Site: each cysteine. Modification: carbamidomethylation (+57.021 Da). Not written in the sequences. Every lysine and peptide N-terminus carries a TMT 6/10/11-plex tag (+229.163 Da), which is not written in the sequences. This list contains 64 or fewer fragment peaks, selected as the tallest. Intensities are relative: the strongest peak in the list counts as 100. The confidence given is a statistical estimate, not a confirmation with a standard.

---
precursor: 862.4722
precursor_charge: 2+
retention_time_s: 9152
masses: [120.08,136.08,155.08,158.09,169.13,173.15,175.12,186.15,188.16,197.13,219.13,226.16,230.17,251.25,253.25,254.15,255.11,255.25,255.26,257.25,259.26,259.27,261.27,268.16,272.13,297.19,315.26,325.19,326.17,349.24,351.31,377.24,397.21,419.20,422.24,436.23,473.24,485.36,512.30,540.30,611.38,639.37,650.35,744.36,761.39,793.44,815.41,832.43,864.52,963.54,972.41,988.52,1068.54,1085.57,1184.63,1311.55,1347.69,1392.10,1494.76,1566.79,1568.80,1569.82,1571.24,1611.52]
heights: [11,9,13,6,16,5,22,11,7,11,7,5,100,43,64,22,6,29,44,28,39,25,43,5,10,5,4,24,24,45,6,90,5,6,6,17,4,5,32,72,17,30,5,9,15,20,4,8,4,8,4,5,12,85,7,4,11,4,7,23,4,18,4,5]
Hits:
1. FYVPGVAPVEFNR: 99%
Modifications: only the fixed ones; Molecular formula: C80[13C]4H123N18[15N]O20; Calculated mass: 1722.9296 Da; Mass error: +0.1 ppm; Cleavages seen: 9 of 12; From protein: Transmembrane 9 superfamily member (MGAL_10B019171, A0A8B6BSY8); Organism: Mytilus galloprovincialis; Measured neutral mass: 1722.930 Da; Peptide ends: one end was not made by the enzyme; Stretches of unproven order: P8-E10, F11-N12
Peak assignments: 230.17 tag ion, 377.24 b1, 1085.57 y10, 540.30 b2, 349.24 a1, 512.30 a2, 639.37 b3, 325.19 int(PGVA), 326.17 int(PVE), 175.12 y1, 254.15 int(VPG), 793.44 b5, 436.23 y3, 611.38 a3, 169.13 int(VP-CO), 761.39 y6, 155.08 int(PG), 1068.54 y10-NH3, 120.08 imm. F, 197.13 int(VP), 1347.69 y12, 272.13 y2-NH3, 744.36 y6-NH3, 136.08 imm. Y, 832.43 y7, 963.54 b7, 1184.63 y11, 422.24 int(PGVAP), 158.09 y1-NH3, 419.20 y3-NH3, 988.52 y9, 268.16 int(VAP), 397.21 int(APVE), 815.41 y7-NH3, 473.24 int(PVEF)

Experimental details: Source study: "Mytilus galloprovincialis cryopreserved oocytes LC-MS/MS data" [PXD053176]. The sample was prepared from Mytilus galloprovincialis. Digestion of the proteins employed trypsin. Tandem mass spectra were obtained on LTQ Orbitrap Elite.